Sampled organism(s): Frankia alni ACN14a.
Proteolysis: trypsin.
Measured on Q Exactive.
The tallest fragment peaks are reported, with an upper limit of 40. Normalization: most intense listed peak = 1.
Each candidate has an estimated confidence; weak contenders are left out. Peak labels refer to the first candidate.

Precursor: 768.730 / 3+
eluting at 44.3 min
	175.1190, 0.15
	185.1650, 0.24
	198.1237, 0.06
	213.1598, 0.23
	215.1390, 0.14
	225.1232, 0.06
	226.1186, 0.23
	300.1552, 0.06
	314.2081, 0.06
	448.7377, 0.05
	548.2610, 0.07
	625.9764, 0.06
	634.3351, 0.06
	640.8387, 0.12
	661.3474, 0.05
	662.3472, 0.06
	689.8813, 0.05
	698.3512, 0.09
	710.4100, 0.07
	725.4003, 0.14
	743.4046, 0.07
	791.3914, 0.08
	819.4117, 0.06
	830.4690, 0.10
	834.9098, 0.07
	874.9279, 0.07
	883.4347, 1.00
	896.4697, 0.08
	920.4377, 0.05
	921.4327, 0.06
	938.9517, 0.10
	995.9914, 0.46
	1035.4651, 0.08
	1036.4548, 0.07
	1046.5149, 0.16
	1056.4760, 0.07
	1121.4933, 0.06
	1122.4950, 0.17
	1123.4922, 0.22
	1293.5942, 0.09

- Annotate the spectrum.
  175.1190: y1+, 710.4100: y5+, 896.4697: y7+, 448.7377: y7++, 640.8387: y11++, 698.3512: y12++, 791.3914: y13++, 834.9098: y14++, 883.4347: y15++, 995.9914: y17++, 1046.5149: y18++, 213.1598: b2+, 314.2081: b3+, 874.9279: y15-NH3++, 938.9517: y16-NH3++, 185.1650: a2+, 198.1237: PQ-CO internal, 215.1390: IT internal, 226.1186: PQ internal

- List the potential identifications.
  VITPQPSWDVAVDADELHRR
Probability correct: 99%
Another precursor seems to contribute: ELGLSDEELAAC(cam)AR (2+), giving 300.1552: b3+, 548.2610: y5+, 661.3474: y6+, 1121.4933: y10+